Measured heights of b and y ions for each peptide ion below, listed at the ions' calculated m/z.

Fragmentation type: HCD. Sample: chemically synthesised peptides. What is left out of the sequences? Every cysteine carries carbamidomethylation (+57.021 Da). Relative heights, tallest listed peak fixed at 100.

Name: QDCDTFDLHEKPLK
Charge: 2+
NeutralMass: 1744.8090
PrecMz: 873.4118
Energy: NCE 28
mz: [147.113,244.093,357.250,485.345,519.150,751.446,751.869,800.359,809.383,979.557,1126.625,1227.673,1261.479,1342.700,1389.574]
RelativeIntensity: [16,10,100,36,8,29,49,17,19,26,21,31,13,14,7]
ion: ["y1","b2","y3","y4","b4","y6","y12^2","b13^2","y13^2","y8","y9","y10","b10","y11","b11"]

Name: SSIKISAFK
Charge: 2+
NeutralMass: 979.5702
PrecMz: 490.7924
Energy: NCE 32
mz: [147.113,175.071,288.155,294.181,347.218,365.218,403.760,416.250,447.276,452.250,529.334,565.334,616.366,687.404,693.429,806.513,834.472,893.545]
RelativeIntensity: [90,24,5,35,16,16,27,7,32,52,20,88,8,20,100,26,9,3]
ion: ["y1","b2","b3","y2","y6^2","y3","y7^2","b4","y8^2","y4","b5","y5","b6","b7","y6","y7","b8","y8"]

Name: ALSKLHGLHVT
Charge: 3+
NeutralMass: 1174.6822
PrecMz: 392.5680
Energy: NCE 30
mz: [110.071,120.066,185.128,219.134,272.160,332.182,354.214,356.193,388.724,452.772,469.277,479.285,496.288,513.340,526.298,552.830,650.398,663.357,707.420,776.441,820.504,904.536,991.568]
RelativeIntensity: [68,36,39,38,3,11,2,26,11,14,4,45,100,3,31,22,2,45,4,31,18,2,2]
ion: ["imm. H","y1","b2","y2","b3","y6^2","b7^2","y3","y7^2","y8^2","y4","b9^2","y9^2","b5","y5","y10^2","b6","y6","b7","y7","b8","y8","y9"]

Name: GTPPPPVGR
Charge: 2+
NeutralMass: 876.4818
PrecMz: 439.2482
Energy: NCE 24
mz: [159.076,175.119,214.634,232.140,256.129,263.161,311.687,331.209,353.182,360.214,410.737,428.262,525.314,622.367,719.420]
RelativeIntensity: [2,1,1,1,1,6,12,1,1,100,1,1,8,9,5]
ion: ["b2","y1","y4^2","y2","b3","y5^2","y6^2","y3","b4","y7^2","y8^2","y4","y5","y6","y7"]

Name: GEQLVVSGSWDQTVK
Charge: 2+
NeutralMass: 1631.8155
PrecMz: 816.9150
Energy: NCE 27
mz: [147.113,187.071,315.130,347.229,428.214,527.282,626.351,713.383,776.394,863.426,920.447,1007.479,1106.548,1205.616,1318.700]
RelativeIntensity: [5,5,48,3,36,36,16,3,10,9,34,77,100,31,12]
ion: ["y1","b2","b3","y3","b4","b5","b6","b7","y6","y7","y8","y9","y10","y11","y12"]

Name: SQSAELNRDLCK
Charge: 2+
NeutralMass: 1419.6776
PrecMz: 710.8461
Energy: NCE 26
mz: [147.113,216.098,303.130,307.143,374.167,420.228,503.210,524.266,557.778,559.785,603.301,637.793,667.330,691.356,805.398,886.438,918.483,1001.465,1047.525,1114.549,1118.562,1205.594,1274.579]
RelativeIntensity: [40,84,25,73,6,77,20,4,5,18,81,16,19,7,47,8,44,85,35,85,32,100,45]
ion: ["y1","b2","b3","y2","b4","y3","b5","y8^2","b10^2","y9^2","y10^2","b11^2","y11^2","y5","y6","b8","y7","b9","y8","b10","y9","y10","b11"]

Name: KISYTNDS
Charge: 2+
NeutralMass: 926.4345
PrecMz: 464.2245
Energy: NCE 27
mz: [106.050,221.077,242.186,329.218,492.282,593.329,707.372,822.399]
RelativeIntensity: [85,45,34,17,54,42,35,100]
ion: ["y1","y2","b2","b3","b4","b5","b6","b7"]

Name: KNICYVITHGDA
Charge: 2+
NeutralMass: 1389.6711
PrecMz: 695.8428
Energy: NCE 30
mz: [205.082,243.145,262.103,356.229,389.699,399.162,446.241,496.765,500.210,516.260,518.232,565.295,574.774,593.805,613.294,651.319,679.323,712.362,778.392,875.426,891.476,992.523,1035.456,1129.582,1148.541,1262.583]
RelativeIntensity: [1,26,2,30,1,100,1,4,77,11,2,20,1,27,40,58,15,24,26,24,23,32,39,3,25,22]
ion: ["y2","b2","y3","b3","b6^2","y4","b7^2","b8^2","y5","b4","y9^2","b9^2","y10^2","b10^2","y6","b11^2","b5","y7","b6","y8","b7","b8","y9","b9","y10","y11"]

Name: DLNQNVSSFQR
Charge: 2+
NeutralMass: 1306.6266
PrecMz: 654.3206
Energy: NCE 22
mz: [175.119,229.118,303.178,343.161,419.214,450.246,471.220,483.244,537.278,540.265,585.263,596.807,624.310,684.331,723.378,771.363,837.421,858.395,965.480,1005.464,1079.523,1133.522]
RelativeIntensity: [11,16,10,12,1,11,14,5,24,54,15,3,100,29,27,4,37,1,16,1,9,1]
ion: ["y1","b2","y2","b3","y7^2","y3","b4","y8^2","y4","y9^2","b5","y10^2","y5","b6","y6","b7","y7","b8","y8","b9","y9","b10"]

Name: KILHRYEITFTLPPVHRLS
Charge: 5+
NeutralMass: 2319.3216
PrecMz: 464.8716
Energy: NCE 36
mz: [106.050,110.071,219.134,242.186,256.651,269.161,306.185,314.184,354.711,355.270,375.235,385.561,403.238,459.780,470.772,510.303,512.294,527.314,558.307,577.838,583.838,611.362,651.372,701.896,708.415,805.468,940.536]
RelativeIntensity: [12,21,2,4,3,3,1,1,20,2,4,1,100,4,17,2,14,13,1,14,2,6,5,2,24,12,1]
ion: ["y1","imm. H","y2","b2","y4^2","y7^3","y5^2","b7^3","y6^2","b3","y3","b9^3","y7^2","y8^2","b7^2","y9^2","y4","b8^2","y14^3","b9^2","y10^2","y5","b10^2","b11^2","y6","y7","b7"]